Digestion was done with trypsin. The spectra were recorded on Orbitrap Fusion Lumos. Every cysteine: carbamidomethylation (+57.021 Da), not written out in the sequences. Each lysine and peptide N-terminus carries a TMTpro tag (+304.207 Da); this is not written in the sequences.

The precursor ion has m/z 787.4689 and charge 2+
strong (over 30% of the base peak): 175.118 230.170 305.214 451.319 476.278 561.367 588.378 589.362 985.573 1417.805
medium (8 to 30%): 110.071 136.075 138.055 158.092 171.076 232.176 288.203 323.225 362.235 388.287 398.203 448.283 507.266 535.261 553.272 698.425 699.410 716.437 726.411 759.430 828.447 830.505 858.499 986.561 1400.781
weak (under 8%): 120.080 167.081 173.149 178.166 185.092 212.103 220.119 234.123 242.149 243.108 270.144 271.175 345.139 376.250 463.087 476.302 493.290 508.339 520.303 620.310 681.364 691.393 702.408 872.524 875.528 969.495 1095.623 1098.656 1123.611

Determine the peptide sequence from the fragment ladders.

The precursor m/z of 787.4689 at charge 2+ translates to a neutral mass of 1572.923 Da.

y-ion ladder, read starting at the C-terminus, from H2O plus a proton (19.018):
y1 451.319: +432.301 = K(+304.21)
y2 588.378: +137.059 = H
y3 716.437: +128.059 = Q
y? 872.524: +156.087 = a mass that would fit R, or G + V
y? 985.573: +113.049 = P(+15.99)
y? 1098.656: +113.083 = L/I
How far from the last y ion to MH+? 475.27 = a mass that would fit G + N, after taking off the terminal +304.21

Start at 1.007 (a proton) and follow the b series from the N-terminus:
b1 362.235: +361.228 = G with the terminal +304.21
b2 476.278: +114.043 = N
b3 589.362: +113.084 = L/I
b4 702.408: +113.046 = P(+15.99)
b5 759.430: +57.022 = G
b6 858.499: +99.069 = V
b7 986.561: +128.062 = Q
b8 1123.611: +137.050 = H
MH+ less water exceeds the last b ion by 432.31, corresponding to K(+304.21)

For the matched peptide, GNLP(ox)GVQHK, the calculated mass is 1572.923 Da. Caveat: nothing in these steps tells L from I.

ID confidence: fairly high
Labelled peaks: 110.07 [imm(H)]; 171.08 [int P(ox)G]; 270.14 [int P(ox)GV]; 305.21 [tag ion]; 362.24 [b1+]; 398.20 [int NLP(ox)G]; 448.28 [a2+]; 451.32 [y1+]; 476.28 [b2+]; 493.29 [y6++]; 535.26 [int P(ox)GVQH]; 561.37 [a3+]; 588.38 [y2+]; 589.36 [b3+]; 698.43 [y3-H2O+]; 699.41 [y3-NH3+]; 702.41 [b4+]; 716.44 [y3+]; 759.43 [b5+]; 830.51 [a6+]; 858.50 [b6+]; 872.52 [y5+]; 985.57 [y6+]; 986.56 [b7+]; 1095.62 [a8+]; 1098.66 [y7+]; 1123.61 [b8+]